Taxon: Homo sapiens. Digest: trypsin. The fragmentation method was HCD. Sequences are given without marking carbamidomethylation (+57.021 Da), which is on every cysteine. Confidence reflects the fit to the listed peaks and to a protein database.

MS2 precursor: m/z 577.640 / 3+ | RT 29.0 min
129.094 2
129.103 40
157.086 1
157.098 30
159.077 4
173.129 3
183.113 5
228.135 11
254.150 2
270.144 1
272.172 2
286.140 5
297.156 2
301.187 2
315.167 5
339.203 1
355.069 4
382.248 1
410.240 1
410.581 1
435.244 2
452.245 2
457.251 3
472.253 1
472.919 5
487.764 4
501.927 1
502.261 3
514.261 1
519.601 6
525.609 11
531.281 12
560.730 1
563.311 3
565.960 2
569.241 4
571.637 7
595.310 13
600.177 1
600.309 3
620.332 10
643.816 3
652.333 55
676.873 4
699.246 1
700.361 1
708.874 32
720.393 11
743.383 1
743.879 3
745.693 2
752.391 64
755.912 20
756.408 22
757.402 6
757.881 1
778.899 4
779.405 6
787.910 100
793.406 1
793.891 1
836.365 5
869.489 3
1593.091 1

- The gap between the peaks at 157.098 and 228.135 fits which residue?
  It works out to 71.037, which fits alanine (A) (residue mass 71.037).

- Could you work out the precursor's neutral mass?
  Using (m/z − 1.00728) × 3, the mass is 1729.898 Da.

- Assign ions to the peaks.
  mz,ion
452.245,y7++
487.764,y8++ +A
531.281,y9++ +S
595.310,y10++ +Q
652.333,y11++ +N
708.874,y12++ +L
752.391,y13++ +S
501.927,y13+++
787.910,y14++ +A
525.609,y14+++
157.098,b2 +GV
228.135,b3 +A
315.167,b4 +S
778.899,b15++
563.311,y10-CH4SO++
620.332,y11-CH4SO++
643.816,y11-NH3++
676.873,y12-CH4SO++
700.361,y12-NH3++
720.393,y13-CH4SO++
743.383,y13-H2O++
743.879,y13-NH3++
755.912,y14-CH4SO++
297.156,b4-H2O
410.240,b5-H2O
129.103,a2
571.637,p-H2O+++
159.077,AS internal
756.408,y14-CH4SO++ isotope
779.405,b15++ isotope

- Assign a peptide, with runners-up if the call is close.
  GVASLNQSALSRPM[+15.9949]QR, 99%